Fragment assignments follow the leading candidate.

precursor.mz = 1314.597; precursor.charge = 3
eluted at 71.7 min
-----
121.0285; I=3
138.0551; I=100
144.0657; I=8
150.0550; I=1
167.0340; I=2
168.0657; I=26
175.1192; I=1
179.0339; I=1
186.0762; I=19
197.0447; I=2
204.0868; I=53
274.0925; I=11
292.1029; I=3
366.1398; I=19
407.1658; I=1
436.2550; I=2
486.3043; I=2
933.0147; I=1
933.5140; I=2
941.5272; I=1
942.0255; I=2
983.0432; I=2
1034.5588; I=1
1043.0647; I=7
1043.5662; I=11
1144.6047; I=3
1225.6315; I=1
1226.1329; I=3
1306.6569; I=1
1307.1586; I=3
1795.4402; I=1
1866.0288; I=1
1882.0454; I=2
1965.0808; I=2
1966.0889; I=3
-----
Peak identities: 138.0551 oxonium HexNAc fragment, 204.0868 oxonium HexNAc, 168.0657 oxonium HexNAc-2H2O, 186.0762 oxonium HexNAc-H2O, 366.1398 oxonium HexHexNAc, 1043.5662 Y1++ M+1, 274.0925 oxonium NeuAc-H2O, 144.0657 oxonium HexNAc fragment, 1043.0647 Y1++, 1144.6047 Y2++, 1307.1586 Y4++ M+1, 292.1029 oxonium NeuAc, 1226.1329 Y3++ M+1, 942.0255 Y0++ M+1, 486.3043 y4+, 1882.0454 Y0+, 436.2550 b1+, 175.1192 y1+, 941.5272 Y0++, 1225.6315 Y3++, 1306.6569 Y4++
Leading candidate: (tmtpro)-MIENGSLSFLPTLR with an N-glycan of about 2060 Da, composition not settled - 90%

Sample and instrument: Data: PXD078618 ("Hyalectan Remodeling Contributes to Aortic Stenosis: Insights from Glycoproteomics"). Sample: Homo sapiens. The sample: material: aortic valve leaflet; extract: guanidine HCl extract, glycopeptide enriched (HILIC-Z); multiplexed groups: control valve, noncalcified and calcified regions of diseased valve, pooled reference. The proteins had been digested by trypsin. The instrument in this experiment was Orbitrap Ascend; ions were fragmented by HCD.